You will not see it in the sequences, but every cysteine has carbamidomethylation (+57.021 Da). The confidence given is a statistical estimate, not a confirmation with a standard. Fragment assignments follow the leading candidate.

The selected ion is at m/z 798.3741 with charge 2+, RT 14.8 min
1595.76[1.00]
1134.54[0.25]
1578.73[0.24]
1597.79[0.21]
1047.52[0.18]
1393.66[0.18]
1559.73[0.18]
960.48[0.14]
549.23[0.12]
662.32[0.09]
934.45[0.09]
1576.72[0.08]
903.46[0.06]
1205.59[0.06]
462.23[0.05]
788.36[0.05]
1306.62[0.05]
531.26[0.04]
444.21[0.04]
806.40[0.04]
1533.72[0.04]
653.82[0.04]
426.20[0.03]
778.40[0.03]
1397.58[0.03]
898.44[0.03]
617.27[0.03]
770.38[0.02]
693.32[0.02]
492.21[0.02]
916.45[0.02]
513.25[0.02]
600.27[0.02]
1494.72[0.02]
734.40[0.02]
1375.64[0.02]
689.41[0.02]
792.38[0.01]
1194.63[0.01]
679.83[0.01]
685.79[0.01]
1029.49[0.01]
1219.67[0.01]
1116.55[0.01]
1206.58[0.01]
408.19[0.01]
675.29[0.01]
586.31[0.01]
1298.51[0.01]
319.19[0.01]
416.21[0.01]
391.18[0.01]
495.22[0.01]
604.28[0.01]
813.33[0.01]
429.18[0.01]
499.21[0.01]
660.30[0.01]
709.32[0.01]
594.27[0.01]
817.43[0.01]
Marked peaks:
m/z 1595.76: parent
m/z 1134.54: y11
m/z 1047.52: b11
m/z 1393.66: y14
m/z 960.48: y9
m/z 549.23: y5
m/z 662.32: y6
m/z 934.45: b10
m/z 903.46: y8
m/z 1205.59: y12
m/z 462.23: b5
m/z 788.36: b9-H2O
m/z 1306.62: b14
m/z 531.26: b6-H2O
m/z 444.21: b5-H2O
m/z 806.40: b9
m/z 653.82: y13^2
m/z 778.40: a9
m/z 693.32: b8
m/z 492.21: y4
m/z 916.45: b10-H2O
m/z 1494.72: y15
m/z 1375.64: y14-H2O
m/z 1029.49: y10-H2O
m/z 1116.55: y11-H2O
m/z 675.29: b8-H2O
m/z 391.18: b4
Top hit: TTSTASSGLQLGSDDR
Probability: 90%
Elemental formula: C62H106N20O29 | Monoisotopic mass: 1594.7435 Da | Bonds covered: 12 of 15 | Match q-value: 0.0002 | Observed mass: 1594.734 Da | Peptide ends: one end was not made by the enzyme | Order not shown by the fragments: S13-D14, D15-R16

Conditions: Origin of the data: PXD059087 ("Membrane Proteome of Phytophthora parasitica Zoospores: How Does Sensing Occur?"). In terms of species, the sample is from Phytophthora nicotianae. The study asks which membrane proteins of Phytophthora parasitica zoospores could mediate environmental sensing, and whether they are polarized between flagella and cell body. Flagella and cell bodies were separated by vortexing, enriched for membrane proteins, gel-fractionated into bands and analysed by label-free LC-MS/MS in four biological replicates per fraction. The sample: material: zoospore flagella membrane fraction; time: zoospore stage; medium: V8 liquid medium, then 2% water agar for 7 days, zoospores released in water; extract: membrane-enriched (Mem-PER), SDS-PAGE gel band in-gel tryptic digest. Proteolytic enzyme: trypsin. Note that the instrument was timsTOF Pro.